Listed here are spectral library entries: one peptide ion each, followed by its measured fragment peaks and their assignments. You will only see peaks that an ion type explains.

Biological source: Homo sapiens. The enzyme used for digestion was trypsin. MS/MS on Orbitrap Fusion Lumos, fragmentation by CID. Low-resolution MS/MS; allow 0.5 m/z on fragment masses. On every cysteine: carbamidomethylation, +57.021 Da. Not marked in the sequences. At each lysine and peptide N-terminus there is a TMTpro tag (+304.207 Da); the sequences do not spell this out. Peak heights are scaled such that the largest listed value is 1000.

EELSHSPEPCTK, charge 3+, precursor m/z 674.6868
	<peak mz="405.51" i="374"/> <y4(2+)>
	<peak mz="494.51" i="301"/> <b6(2+)>
	<peak mz="518.43" i="231"/> <y6(2+)>
	<peak mz="542.73" i="27"/> <b7(2+)>
	<peak mz="561.99" i="168"/> <y7(2+)>
	<peak mz="563.35" i="36"/> <b2>
	<peak mz="607.63" i="520"/> <b8(2+)>
	<peak mz="668.87" i="1000"/> <precursor-H2O(3+)>
	<peak mz="763.37" i="41"/> <b4>
	<peak mz="809.42" i="301"/> <y4>
	<peak mz="810.57" i="133"/> <y4+i>
	<peak mz="900.31" i="88"/> <b5>
	<peak mz="901.48" i="28"/> <b5+i>
	<peak mz="987.65" i="179"/> <b6>
	<peak mz="988.76" i="47"/> <b6+i>
	<peak mz="1035.48" i="103"/> <y6>
	<peak mz="1036.52" i="73"/> <y6+i>
	<peak mz="1213.51" i="31"/> <b8>
How sure: high, 99%

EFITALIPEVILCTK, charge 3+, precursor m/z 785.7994
	<peak mz="451.43" i="459"/> <y1>
	<peak mz="452.48" i="63"/> <y1+i>
	<peak mz="490.53" i="189"/> <b6(2+)>
	<peak mz="547.13" i="230"/> <b7(2+)>
	<peak mz="552.40" i="457"/> <y2>
	<peak mz="632.61" i="311"/> <y8(2+)>
	<peak mz="660.12" i="24"/> <b9(2+)>
	<peak mz="688.98" i="27"/> <y9(2+)>
	<peak mz="709.74" i="483"/> <b10(2+)>
	<peak mz="712.40" i="502"/> <y3>
	<peak mz="713.51" i="172"/> <y3+i>
	<peak mz="766.30" i="995"/> <b11(2+)>
	<peak mz="822.88" i="1000"/> <b12(2+)>
	<peak mz="825.44" i="191"/> <y4>
	<peak mz="866.48" i="55"/> <b5>
	<peak mz="867.55" i="18"/> <b5+i>
	<peak mz="902.88" i="160"/> <b13(2+)>
	<peak mz="938.54" i="74"/> <y5>
	<peak mz="953.40" i="221"/> <b14(2+) or y14-NH3(2+)>
	<peak mz="979.59" i="92"/> <b6>
	<peak mz="980.60" i="23"/> <b6+i>
	<peak mz="1092.66" i="575"/> <b7>
	<peak mz="1093.71" i="240"/> <b7+i>
	<peak mz="1263.73" i="109"/> <y8>
	<peak mz="1264.74" i="107"/> <y8+i>
How sure: high, 99%

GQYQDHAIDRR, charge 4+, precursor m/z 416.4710
	<peak mz="166.20" i="116"/> <y2(2+)>
	<peak mz="175.16" i="50"/> <y1>
	<peak mz="362.36" i="103"/> <b1>
	<peak mz="384.28" i="202"/> <y6(2+)>
	<peak mz="392.05" i="185"/> <y9(3+)>
	<peak mz="412.23" i="203"/> <precursor-H2O(4+)>
	<peak mz="439.89" i="1000"/> <b5-H2O(2+)>
	<peak mz="441.94" i="340"/> <y7(2+)>
	<peak mz="490.34" i="326"/> <b2>
	<peak mz="491.32" i="56"/> <b2+i>
	<peak mz="505.91" i="370"/> <y8(2+)>
	<peak mz="587.50" i="346"/> <y9(2+)>
	<peak mz="653.36" i="39"/> <b3>
	<peak mz="666.92" i="149"/> <b9(2+)>
How sure: high, 99%